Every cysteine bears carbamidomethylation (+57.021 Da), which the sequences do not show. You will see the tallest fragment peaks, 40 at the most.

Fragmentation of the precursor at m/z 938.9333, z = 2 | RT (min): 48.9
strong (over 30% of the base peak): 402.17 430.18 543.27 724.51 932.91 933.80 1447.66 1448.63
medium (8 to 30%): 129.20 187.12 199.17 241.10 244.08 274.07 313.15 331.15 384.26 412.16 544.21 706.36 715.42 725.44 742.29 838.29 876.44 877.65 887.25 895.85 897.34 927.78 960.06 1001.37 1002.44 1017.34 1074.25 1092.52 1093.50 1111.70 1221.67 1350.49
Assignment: GESGVPEEDTGLYPSSPR
Estimated probability: 0.99
Modifications: none; Monoisotopic mass: 1875.8487 Da; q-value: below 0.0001; Organism: Mus musculus; Observed mass: 1875.852 Da
Annotation:
187.12: b2
274.07: b3
313.15: b4-H2O
331.15: b4
402.17: a5
412.16: b5-H2O
430.18: b5
543.27: y5
544.21: y5 isotope
706.36: y6
715.42: y13-H2O 2+
724.51: y13 2+
876.44: y8
1001.37: b10
1092.52: y10
1093.50: y10 isotope
1221.67: y11
1350.49: y12
1447.66: y13
1448.63: y13 isotope

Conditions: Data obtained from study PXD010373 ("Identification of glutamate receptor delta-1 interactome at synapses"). The sample was prepared from Mus musculus. Sample details: strain: Swiss; material: brain synaptic membrane fraction; time: postnatal day 15; extract: immunoprecipitation, on-bead tryptic digest. Peptides were produced with trypsin as the protease. Setup: Orbitrap Fusion Lumos, HCD. Fragment m/z values are accurate only to about 0.5.